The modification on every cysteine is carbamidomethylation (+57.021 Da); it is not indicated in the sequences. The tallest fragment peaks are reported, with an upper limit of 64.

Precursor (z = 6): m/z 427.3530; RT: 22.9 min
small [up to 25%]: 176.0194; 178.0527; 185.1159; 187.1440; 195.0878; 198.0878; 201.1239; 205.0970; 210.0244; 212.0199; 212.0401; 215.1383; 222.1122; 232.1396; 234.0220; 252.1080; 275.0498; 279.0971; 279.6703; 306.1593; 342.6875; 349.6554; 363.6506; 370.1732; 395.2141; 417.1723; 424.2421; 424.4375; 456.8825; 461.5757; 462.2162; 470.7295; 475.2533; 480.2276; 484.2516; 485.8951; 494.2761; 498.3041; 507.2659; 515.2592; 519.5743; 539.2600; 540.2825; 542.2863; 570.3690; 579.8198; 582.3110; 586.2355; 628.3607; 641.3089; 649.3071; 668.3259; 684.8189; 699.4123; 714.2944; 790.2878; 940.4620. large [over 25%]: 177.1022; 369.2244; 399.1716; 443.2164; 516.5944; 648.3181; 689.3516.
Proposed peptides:
#1 GM[Oxidation]GGHGYGGAGDASSGFHGGHFVHMR: 0.90
Modified residues: oxidation on M2
Theoretical neutral mass: 2558.0716 Da
Backbone bonds with an ion: 10 of 25
Species: Homo sapiens
Observed mass: 2558.074 Da
Order taken from the database: G1-G9, A10-A13, G16-F17, G19-H21, M25-R26
Marked peaks:
198.0878  b3-CH4SO
222.1122  y3²⁺
252.1080  internal-GGH
306.1593  y2
443.2164  y3
456.8825  y12³⁺
462.2162  y8-NH3²⁺
470.7295  y8²⁺
485.8951  y13³⁺
539.2600  y9²⁺
542.2863  y4
641.3089  y11²⁺
684.8189  y12²⁺
689.3516  y5
790.2878  b9
940.4620  y8

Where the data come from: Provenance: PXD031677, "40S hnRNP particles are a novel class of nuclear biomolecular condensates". Organism(s): Homo sapiens. The digesting enzyme was trypsin.